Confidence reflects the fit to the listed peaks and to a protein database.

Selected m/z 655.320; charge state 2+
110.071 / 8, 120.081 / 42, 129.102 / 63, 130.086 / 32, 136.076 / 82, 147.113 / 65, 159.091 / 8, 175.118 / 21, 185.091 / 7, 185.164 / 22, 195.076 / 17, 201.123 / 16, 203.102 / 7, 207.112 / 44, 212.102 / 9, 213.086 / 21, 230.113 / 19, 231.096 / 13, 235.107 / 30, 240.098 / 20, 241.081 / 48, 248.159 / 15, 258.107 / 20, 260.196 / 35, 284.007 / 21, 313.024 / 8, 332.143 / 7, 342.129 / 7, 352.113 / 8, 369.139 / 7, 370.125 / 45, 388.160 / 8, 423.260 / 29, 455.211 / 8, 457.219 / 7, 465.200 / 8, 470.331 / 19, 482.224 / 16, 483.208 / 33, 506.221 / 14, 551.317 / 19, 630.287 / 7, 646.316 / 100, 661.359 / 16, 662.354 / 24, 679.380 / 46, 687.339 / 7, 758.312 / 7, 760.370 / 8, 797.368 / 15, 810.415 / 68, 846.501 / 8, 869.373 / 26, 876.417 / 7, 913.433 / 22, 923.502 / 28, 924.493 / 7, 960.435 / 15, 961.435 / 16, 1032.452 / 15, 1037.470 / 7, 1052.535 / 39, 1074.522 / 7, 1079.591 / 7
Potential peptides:
- QEELMQQYLK (confidence 0.90)
Elemental formula: C57H92N14O19S | Monoisotopic mass: 1308.6384 Da | Matched intensity: 61% | From protein: Corepressor interacting with RBPJ 1 (CIR1, Q86X95) | Position in protein: 39-48 | Organism: Homo sapiens | Neutral mass: 1308.625 Da
What each peak is: 129.102 = y1-H2O | 130.086 = y1-NH3 | 136.076 = imm. Y | 147.113 = y1 | 230.113 = a2 | 240.098 = b2-H2O | 241.081 = b2-NH3 | 258.107 = b2 | 260.196 = y2 | 369.139 = b3-H2O | 370.125 = b3-NH3 | 423.260 = y3 | 482.224 = b4-H2O | 483.208 = b4-NH3 | 551.317 = y4 | 646.316 = prec-H2O++ | 662.354 = y5-NH3 | 679.380 = y5 | 810.415 = y6 | 869.373 = b7-H2O | 923.502 = y7 | 1032.452 = b8-H2O | 1052.535 = y8

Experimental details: The sample was prepared from Homo sapiens. Enzymatic digestion was performed using trypsin. These are HCD spectra.